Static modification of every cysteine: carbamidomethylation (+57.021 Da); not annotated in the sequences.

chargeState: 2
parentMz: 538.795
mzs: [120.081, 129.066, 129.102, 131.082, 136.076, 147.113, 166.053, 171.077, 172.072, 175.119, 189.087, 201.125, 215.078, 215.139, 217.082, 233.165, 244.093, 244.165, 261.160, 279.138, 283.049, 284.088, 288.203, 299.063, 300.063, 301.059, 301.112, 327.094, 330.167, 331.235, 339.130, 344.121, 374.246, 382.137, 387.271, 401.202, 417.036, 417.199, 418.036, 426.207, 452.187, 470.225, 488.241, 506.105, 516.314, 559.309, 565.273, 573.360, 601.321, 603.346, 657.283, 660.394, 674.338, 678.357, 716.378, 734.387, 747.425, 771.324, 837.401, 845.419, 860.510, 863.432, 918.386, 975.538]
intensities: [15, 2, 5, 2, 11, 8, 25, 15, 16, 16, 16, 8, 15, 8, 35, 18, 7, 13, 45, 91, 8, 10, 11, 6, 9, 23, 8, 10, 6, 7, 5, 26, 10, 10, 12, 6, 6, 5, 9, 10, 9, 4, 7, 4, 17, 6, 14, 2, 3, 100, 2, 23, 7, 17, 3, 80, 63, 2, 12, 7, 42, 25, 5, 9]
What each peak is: 147.113 is y1 +K, 331.235 is y3 +AI, 573.360 is y5 +LE, 660.394 is y6 +S, 747.425 is y7 +S, 860.510 is y8 +L, 975.538 is y9 +D, 217.082 is b2 +TD, 330.167 is b3 +L, 417.199 is b4 +S, 129.102 is y1-H2O, 189.087 is a2, 401.202 is internal SLEA
Leading candidate: TDLSSLEAIK, 0.99
Mods: none | Molecular formula: C46H81N11O18 | Monoisotopic mass: 1075.5761 Da | Intensity explained: 22% | Bond coverage: 7 of 9 | Source protein: THO complex subunit 7 homolog (LOC113505851, A0A7E5WUH8) | Protein positions: 143-152 | Observed mass: 1075.575 Da

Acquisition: The study's record names Spodoptera frugiperda and Trichoplusia ni. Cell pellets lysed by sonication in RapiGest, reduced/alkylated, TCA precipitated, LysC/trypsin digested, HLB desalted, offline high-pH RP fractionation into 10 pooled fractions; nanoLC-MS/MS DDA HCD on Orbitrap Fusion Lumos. Enzymatic digestion was performed using trypsin. Fragment m/z values are singly charged equivalents where a charge could be assigned, and as recorded otherwise.